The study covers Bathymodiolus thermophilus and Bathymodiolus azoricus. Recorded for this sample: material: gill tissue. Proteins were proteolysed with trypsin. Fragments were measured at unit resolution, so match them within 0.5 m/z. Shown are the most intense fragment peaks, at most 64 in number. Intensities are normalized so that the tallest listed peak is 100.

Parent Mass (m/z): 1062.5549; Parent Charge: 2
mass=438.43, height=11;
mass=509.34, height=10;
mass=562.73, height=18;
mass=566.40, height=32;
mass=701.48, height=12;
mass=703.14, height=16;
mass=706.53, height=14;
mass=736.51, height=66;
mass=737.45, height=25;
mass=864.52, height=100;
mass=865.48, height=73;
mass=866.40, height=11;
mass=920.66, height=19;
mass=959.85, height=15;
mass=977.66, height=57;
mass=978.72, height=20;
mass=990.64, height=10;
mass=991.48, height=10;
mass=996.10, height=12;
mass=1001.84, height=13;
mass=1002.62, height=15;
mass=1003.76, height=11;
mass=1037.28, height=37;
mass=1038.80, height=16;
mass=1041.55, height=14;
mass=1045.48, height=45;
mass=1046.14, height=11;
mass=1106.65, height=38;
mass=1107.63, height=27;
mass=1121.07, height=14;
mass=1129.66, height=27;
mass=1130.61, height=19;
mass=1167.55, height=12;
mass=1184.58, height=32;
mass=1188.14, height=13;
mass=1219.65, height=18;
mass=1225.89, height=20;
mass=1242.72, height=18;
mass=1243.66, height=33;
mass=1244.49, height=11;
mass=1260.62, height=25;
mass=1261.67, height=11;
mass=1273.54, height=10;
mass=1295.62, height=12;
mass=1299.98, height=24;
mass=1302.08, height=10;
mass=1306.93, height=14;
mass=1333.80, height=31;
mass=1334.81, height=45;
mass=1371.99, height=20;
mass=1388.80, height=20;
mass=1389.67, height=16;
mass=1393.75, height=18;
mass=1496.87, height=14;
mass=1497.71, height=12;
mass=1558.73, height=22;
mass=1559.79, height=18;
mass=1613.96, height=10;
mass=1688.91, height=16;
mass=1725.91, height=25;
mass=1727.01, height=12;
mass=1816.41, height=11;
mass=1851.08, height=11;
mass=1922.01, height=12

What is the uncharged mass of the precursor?
From (m/z − 1.00728) × 2 we get 2123.095 Da.

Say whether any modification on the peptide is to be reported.
Nope.

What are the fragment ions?
y4 438.43, y5 509.34, y6 566.40, y8 736.51, y10 864.52, y11 977.66, y12 1106.65, y13 1219.65, y14 1333.80, y15 1496.87, y17 1725.91, b11 1260.62, b13 1388.80, b15 1558.73, b10-H2O 1129.66, b11-H2O 1242.72, b11-NH3 1243.66, a9 990.64, y8 13C 737.45, y11 13C 978.72, y12 13C 1107.63, b11-NH3 13C 1244.49, b11 13C 1261.67, b13 13C 1389.67, y15 13C 1497.71, b15 13C 1559.79, y17 13C 1727.01

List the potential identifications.
1. ATLLNDYNLEIGAGLGAYAGK - very strong